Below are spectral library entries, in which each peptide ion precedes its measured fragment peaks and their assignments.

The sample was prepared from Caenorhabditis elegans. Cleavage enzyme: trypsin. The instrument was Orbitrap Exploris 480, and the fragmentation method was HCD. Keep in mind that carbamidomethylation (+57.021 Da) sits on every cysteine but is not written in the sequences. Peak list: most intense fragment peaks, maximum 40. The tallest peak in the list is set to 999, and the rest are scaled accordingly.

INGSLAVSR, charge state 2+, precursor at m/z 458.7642
129.101 : 233
130.085 : 111
131.117 : 67
136.075 : 184
147.112 : 195
173.127 : 77
175.118 : 346 <y(1)+>
181.097 : 115
182.080 : 66
183.111 : 160
185.090 : 77
185.164 : 218
187.143 : 152
200.139 : 81 <a(2)+>
208.108 : 70
209.091 : 93
211.107 : 114 <b(2)-NH3+>
228.133 : 195 <b(2)+>
232.140 : 147
244.037 : 66
262.150 : 146 <y(2)+>
304.161 : 93
327.164 : 138
337.149 : 79
346.192 : 74
361.218 : 154 <y(3)+>
367.195 : 66
432.254 : 557 <y(4)+>
441.241 : 100
449.744 : 220
545.339 : 363 <y(5)+>
622.314 : 114
632.364 : 159 <y(6)+>
659.368 : 87
689.389 : 999 <y(7)+>
691.379 : 230
768.391 : 135
786.404 : 254 <y(8)-NH3+>
803.432 : 843 <y(8)+>
847.388 : 108
Est. probability: 99%

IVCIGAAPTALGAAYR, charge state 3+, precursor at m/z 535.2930
120.080 : 176
129.102 : 150
171.112 : 210
175.118 : 198 <y(1)+>
181.096 : 138
185.164 : 330 <a(2)+>
201.122 : 106
213.158 : 226 <b(2)+>
228.134 : 165
246.125 : 156
282.180 : 227
293.668 : 189
299.207 : 97
369.720 : 106
373.189 : 191 <b(3)+>
460.254 : 96 <y(9)++>
480.255 : 179 <y(4)+>
482.804 : 204
489.276 : 126
537.276 : 999 <y(5)+>
539.348 : 106
559.318 : 565
582.862 : 231
586.328 : 452
606.749 : 160
614.332 : 132 <b(6)+>
639.884 : 414
650.357 : 386 <y(6)+>
672.400 : 251
685.365 : 193 <b(7)+>
717.924 : 144
721.399 : 318 <y(7)+>
738.431 : 152
746.438 : 478
771.469 : 296
822.443 : 178 <y(8)+>
870.540 : 145
901.494 : 133 <y(9)-H2O+>
919.491 : 100 <y(9)+>
957.574 : 132
Est. probability: 99%

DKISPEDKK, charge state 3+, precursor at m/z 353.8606
129.102 : 999 <y(1)-H2O+>
129.594 : 246 <y(2)-NH3++>
130.086 : 93 <y(1)-NH3+>
138.107 : 156 <y(2)++>
147.112 : 225 <y(1)+>
157.097 : 62
173.128 : 118 <internal IS-CO>
195.621 : 106 <y(3)++>
197.130 : 64
198.124 : 68
201.122 : 159 <internal IS>
209.093 : 124
222.628 : 72 <b(4)++>
226.118 : 354 <b(2)-H2O+>
244.128 : 267 <b(2)+>
257.156 : 84
257.193 : 67
275.206 : 255 <y(2)+>
290.658 : 85
299.662 : 99 <y(5)-H2O++>
308.667 : 429 <y(5)++>
309.842 : 170
315.516 : 92 <y(8)+++>
331.160 : 111
339.202 : 147 <b(3)-H2O+>
342.129 : 157 <internal PED>
342.178 : 105
348.186 : 174 <precursor-NH3+++>
352.181 : 70 <y(6)++>
357.211 : 175 <b(3)+>
390.233 : 298 <y(3)+>
426.229 : 175 <b(4)-H2O+>
444.243 : 377 <b(4)+>
501.268 : 206 <y(4)-H2O+>
519.274 : 195 <y(4)+>
602.675 : 71
616.325 : 409 <y(5)+>
703.359 : 181 <y(6)+>
829.608 : 81
Est. probability: 99%